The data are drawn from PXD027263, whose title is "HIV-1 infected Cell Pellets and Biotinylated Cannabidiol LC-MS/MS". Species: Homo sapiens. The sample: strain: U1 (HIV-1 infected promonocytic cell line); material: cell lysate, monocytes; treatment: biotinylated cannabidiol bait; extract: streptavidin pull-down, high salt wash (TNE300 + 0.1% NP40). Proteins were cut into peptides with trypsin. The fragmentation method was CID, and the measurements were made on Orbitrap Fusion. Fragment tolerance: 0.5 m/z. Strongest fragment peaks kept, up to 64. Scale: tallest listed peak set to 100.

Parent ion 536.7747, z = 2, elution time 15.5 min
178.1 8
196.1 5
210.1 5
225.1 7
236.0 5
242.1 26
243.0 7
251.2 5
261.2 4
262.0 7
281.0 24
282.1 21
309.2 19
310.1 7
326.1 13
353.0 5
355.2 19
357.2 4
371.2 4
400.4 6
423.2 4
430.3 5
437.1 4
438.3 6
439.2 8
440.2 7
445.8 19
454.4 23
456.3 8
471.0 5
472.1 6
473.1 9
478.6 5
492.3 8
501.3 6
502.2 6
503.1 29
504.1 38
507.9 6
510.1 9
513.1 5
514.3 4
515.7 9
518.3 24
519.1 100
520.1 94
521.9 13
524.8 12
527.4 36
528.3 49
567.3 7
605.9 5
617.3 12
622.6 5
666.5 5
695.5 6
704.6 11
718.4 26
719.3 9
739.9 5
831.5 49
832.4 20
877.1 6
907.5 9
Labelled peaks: 831.5: y8, 528.3: precursor-H2O^2+, 503.1: y4, 718.4: y7, 242.1: b2, 454.4: b9^2+, 832.4: y8 13C, 355.2: b3, 309.2: y6^2+, 617.3: y6, 719.3: y7 13C, 907.5: b9, 439.2: b4-NH3, 456.3: b4, 225.1: b2-NH3, 438.3: b4-H2O
Candidate peptides:
1. LQLTGGHEAF (very strong)
Formula: C48H73N13O15; Organism: Homo sapiens; Neutral mass: 1071.535 Da; Termini: one end was not made by the enzyme